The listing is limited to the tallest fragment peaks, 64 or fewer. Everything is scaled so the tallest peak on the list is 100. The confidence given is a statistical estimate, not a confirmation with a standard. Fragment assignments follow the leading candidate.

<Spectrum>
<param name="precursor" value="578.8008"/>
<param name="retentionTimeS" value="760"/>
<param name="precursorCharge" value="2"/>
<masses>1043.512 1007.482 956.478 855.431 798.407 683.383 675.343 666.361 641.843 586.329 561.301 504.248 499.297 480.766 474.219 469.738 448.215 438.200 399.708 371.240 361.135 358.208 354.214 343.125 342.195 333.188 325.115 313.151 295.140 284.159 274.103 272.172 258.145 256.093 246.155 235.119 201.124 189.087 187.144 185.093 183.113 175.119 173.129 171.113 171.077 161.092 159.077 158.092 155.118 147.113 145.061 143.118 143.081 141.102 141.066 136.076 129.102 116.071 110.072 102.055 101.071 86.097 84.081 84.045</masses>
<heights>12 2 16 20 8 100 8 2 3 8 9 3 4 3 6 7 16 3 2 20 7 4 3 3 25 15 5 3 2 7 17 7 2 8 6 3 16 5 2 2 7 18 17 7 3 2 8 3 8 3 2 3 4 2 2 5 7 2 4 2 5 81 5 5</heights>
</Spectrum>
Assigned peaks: 84.045 is Q-NH3 immonium, 86.097 is L/I immonium, 101.071 is Q immonium, 141.066 is internal-TG-H2O, 158.092 is y1-NH3, 159.077 is internal-TG, 161.092 is internal-ST-CO, 171.077 is internal-ST-H2O, 173.129 is a2, 175.119 is y1, 183.113 is b2-H2O, 185.093 is internal-PS, 189.087 is internal-ST, 201.124 is b2, 256.093 is internal-TGD-H2O, 274.103 is internal-TGD, 284.159 is b3-H2O, 295.140 is internal-PSQ-H2O, 313.151 is internal-PSQ, 333.188 is y6-H2O++, 342.195 is y6++, 354.214 is y3-NH3, 361.135 is internal-STGD, 371.240 is y3, 399.708 is y7++, 469.738 is y9-H2O++, 474.219 is b5, 499.297 is y4, 586.329 is y5, 666.361 is y6-NH3, 683.383 is y6, 798.407 is y7, 855.431 is y8, 956.478 is y9, 1043.512 is y10
Candidates:
1. LSTGDPSQPVR | confident, 99%
Chemical formula: C48H81N15O18 | Calculated monoisotopic mass: 1155.5884 Da | Error: -1.2 ppm | Matched intensity: 78% | Cleavages seen: 9 of 10

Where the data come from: The sample comes from Homo sapiens. Conditions of this sample: run type: fraction series; strain: Hep3B; material: cells; health: hepatocellular carcinoma; method: Q Exactive, data-dependent LC-MS/MS; fraction: fraction 21. The method of fragmentation was HCD.